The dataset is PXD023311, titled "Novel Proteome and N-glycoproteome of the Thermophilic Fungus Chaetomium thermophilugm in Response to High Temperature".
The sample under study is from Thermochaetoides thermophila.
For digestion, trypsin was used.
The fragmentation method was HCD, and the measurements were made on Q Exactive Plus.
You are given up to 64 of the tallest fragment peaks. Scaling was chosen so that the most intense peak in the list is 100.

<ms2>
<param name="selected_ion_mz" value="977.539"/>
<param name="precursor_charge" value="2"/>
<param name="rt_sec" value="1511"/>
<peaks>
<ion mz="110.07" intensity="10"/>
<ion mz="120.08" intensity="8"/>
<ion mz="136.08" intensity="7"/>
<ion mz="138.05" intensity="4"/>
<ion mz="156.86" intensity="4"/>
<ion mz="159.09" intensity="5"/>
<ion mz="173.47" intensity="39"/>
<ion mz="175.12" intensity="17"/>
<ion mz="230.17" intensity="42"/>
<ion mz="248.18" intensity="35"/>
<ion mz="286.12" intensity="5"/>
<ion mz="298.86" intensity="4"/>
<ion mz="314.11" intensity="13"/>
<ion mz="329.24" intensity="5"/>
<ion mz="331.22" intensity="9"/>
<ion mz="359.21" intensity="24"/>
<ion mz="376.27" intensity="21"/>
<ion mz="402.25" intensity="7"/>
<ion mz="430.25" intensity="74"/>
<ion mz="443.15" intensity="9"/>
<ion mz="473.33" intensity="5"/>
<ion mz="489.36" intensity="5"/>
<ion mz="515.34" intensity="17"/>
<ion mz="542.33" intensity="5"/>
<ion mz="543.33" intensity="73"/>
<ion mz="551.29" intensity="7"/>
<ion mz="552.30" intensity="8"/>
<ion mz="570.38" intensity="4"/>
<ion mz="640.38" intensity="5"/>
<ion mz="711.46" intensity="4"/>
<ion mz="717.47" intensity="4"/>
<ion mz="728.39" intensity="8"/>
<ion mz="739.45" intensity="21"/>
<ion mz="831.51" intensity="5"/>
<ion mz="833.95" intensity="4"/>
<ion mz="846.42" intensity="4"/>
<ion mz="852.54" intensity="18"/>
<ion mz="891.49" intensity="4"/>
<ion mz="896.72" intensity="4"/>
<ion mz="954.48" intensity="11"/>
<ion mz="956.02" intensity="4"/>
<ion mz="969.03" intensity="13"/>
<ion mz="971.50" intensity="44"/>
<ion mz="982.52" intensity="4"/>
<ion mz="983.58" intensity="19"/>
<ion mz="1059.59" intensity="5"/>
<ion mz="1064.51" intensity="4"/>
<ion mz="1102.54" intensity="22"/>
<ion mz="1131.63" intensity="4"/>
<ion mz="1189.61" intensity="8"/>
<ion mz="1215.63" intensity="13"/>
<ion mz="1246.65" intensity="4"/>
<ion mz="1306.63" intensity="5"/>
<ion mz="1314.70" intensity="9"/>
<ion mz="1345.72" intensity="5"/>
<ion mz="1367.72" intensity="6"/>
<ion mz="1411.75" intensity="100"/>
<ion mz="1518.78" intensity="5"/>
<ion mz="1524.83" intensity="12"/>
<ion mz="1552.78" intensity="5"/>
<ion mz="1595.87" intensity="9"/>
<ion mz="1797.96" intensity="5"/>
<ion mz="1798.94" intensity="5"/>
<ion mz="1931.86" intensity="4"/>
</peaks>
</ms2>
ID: [+229.1629]-EALPVLMPGYTHLQR, probability 99%
Mods: a TMT 6/10/11-plex tag on the N-terminus | Elemental formula: C86[13C]4H145N22[15N]O23S | Calculated monoisotopic mass: 1953.0709 Da | Bond coverage: 8 of 14 | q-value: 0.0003 | Protein: argininosuccinate lyase (CTHT_0047460, G0S9W9) | Taxon: Chaetomium thermophilum
Fragment matches: y1 at 175.12, y8 at 971.50, y9 at 1102.54, y10 at 1215.63, y11 at 1314.70, y12 at 1411.75, y13 at 1524.83, y14 at 1595.87, b1 at 359.21, b2 at 430.25, b3 at 543.33, b4 at 640.38, b5 at 739.45, b6 at 852.54, b7 at 983.58, y8-NH3 at 954.48, a1 at 331.22, a2 at 402.25, a3 at 515.34, a5 at 711.46, parent-NH3 2+ at 969.03, imm. H at 110.07, imm. Y at 136.08, whole tag at 230.17